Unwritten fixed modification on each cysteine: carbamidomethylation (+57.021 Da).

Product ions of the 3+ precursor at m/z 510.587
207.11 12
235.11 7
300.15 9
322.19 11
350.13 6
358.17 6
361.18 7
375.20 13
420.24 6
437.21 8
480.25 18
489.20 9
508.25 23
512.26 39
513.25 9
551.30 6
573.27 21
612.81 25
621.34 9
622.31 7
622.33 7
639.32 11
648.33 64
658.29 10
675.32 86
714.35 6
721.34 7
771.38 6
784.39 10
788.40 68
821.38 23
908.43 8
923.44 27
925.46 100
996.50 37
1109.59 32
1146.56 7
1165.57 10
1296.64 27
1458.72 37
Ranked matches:
1. AYADLAHIYHAER (99%)
PTMs: none | Elemental formula: C69H100N20O20 | Matched intensity: 72% | Bond coverage: 10 of 12 | Protein match: Guanylate kinase (gmk, Q9A7N9) | Protein positions: 180-192 | Precursor neutral mass: 1528.739 Da
Annotation: 925.46 (y7); 675.32 (y5); 788.40 (y6); 648.33 (y11^2); 512.26 (y4); 1458.72 (y12); 996.50 (y8); 1109.59 (y9); 612.81 (y10^2); 375.20 (y3); 207.11 (a2); 322.19 (internal LAH); 639.32 (y11-H2O^2); 658.29 (y5-NH3); 300.15 (internal ADL); 908.43 (y7-NH3); 437.21 (internal DLAH); 235.11 (b2); 721.34 (y12-NH3^2); 358.17 (y3-NH3); 350.13 (internal YAD); 771.38 (y6-NH3)

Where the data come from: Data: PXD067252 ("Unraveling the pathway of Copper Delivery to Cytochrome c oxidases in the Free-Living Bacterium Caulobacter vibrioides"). The sample originates from Caulobacter vibrioides NA1000. The sample: strain: NA1000; material: whole cells. The protease used was trypsin. MS used: timsTOF Pro.